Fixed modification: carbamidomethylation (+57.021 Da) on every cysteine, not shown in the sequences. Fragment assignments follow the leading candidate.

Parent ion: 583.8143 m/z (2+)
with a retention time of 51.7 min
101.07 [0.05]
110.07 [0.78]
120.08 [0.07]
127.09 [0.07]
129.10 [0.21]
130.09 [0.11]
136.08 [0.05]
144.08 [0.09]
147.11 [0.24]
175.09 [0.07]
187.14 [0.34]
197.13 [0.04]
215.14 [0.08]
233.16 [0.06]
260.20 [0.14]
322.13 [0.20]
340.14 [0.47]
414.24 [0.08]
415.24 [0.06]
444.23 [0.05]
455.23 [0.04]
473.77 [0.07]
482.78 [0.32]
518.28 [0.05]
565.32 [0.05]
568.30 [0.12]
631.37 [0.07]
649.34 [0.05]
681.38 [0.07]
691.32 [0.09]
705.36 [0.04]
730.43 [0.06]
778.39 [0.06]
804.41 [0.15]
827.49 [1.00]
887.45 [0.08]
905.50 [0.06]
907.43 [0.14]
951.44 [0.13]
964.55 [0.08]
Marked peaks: y1 +K 147.11, y2 +L 260.20, y4 +EE 518.28, y5 +L 631.37, y6 +V 730.43, y7 +P 827.49, y7++ 414.24, y8 +H 964.55, y8++ 482.78, b3 +AMH 340.14, b6 +PVL 649.34, b7 +E 778.39, b8 +E 907.43, y1-H2O 129.10, y1-NH3 130.09, y8-H2O++ 473.77, b3-H2O 322.13, a2 175.09, int PV 197.13, int PVLEE 568.30, int PVLEEL 681.38, immonium H 110.07
Match: AMHPVLEELK - 0.99
Molecular formula: C52H87N13O15S
Monoisotopic mass: 1165.6165 Da
Error: -2.1 ppm
Cleavages seen: 8 of 9
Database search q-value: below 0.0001
Observed mass: 1165.614 Da

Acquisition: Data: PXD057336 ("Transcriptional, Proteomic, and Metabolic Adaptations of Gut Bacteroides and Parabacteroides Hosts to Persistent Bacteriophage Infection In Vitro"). For digestion, trypsin was used. Precursors were fragmented using HCD; instrument: Orbitrap Exploris 480.